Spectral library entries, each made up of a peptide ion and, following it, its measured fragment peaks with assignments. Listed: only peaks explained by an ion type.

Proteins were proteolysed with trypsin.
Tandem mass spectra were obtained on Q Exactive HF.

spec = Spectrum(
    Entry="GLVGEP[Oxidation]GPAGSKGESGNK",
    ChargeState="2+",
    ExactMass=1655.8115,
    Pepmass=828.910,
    mass=[127.086,129.102,130.086,143.081,143.117,147.112,155.081,157.097,171.076,171.112,187.071,270.180,286.138,299.209,300.118,327.202,339.166,405.208,428.250,438.235,456.245,516.258,544.769,591.272,592.286,601.292,656.809,694.324,719.366,743.858,806.393,863.420,1031.507,1088.526,1183.568,1184.556,1201.577,1387.639],
    I=[58,202,74,39,109,148,42,65,146,181,68,107,101,54,91,106,56,85,189,41,76,129,63,98,86,999,69,104,57,113,47,111,123,92,60,75,792,121],
    label=["internal GP-CO","y1-H2O+","y1-NH3+","internal P[Oxidation]G-CO","a2+","y1+","internal GP","internal VG","internal P[Oxidation]G","b2+","internal GE","b3+","internal VGE","a4+","internal GEP[Oxidation]","b4+","internal P[Oxidation]GPA","y4+","a5+","b5-H2O+","b5+","y11++","y12++","y6+","y13-H2O++","y13++","y14-H2O++","y15++","y7+","y16++","y8+","y9+","y11+","y12+","y13-H2O+","y13-NH3+","y13+","y15+"]
)
Match confidence: fairly confident, 90%